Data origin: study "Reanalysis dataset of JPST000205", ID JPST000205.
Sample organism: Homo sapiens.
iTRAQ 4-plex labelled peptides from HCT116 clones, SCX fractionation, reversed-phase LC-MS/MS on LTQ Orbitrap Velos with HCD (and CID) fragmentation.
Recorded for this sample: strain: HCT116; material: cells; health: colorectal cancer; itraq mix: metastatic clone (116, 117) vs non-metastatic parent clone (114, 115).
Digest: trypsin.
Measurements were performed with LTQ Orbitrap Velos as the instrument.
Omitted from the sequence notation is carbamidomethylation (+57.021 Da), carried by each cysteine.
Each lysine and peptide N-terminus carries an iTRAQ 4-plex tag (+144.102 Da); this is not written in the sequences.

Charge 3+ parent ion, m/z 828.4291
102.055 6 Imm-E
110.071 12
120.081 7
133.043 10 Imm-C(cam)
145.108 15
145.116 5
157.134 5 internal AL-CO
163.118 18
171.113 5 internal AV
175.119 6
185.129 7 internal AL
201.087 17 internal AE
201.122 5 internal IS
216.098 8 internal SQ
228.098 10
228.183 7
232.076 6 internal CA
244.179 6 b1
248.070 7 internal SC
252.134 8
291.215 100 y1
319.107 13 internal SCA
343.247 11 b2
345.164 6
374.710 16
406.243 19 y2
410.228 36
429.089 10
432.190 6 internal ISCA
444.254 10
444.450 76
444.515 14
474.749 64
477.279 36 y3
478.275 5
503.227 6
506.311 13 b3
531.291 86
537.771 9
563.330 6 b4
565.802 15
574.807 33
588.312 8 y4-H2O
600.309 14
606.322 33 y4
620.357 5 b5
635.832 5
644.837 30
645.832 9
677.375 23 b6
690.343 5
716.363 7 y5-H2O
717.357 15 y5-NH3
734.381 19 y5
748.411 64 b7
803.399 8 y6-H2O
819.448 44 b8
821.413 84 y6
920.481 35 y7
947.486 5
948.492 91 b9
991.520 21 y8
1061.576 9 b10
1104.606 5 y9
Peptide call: VVYGGGAAEISCALAVSQEADK
Reliability: confident
Precursor error: +1.5 ppm; Cleavages seen: 19 of 21; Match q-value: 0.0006; Source protein: T-complex protein 1 subunit epsilon (CCT5, P48643); Position in protein: 418-439; Protein's organism: Homo sapiens; Measured neutral mass: 2482.265 Da; Residues whose order the peaks leave open: S11-A13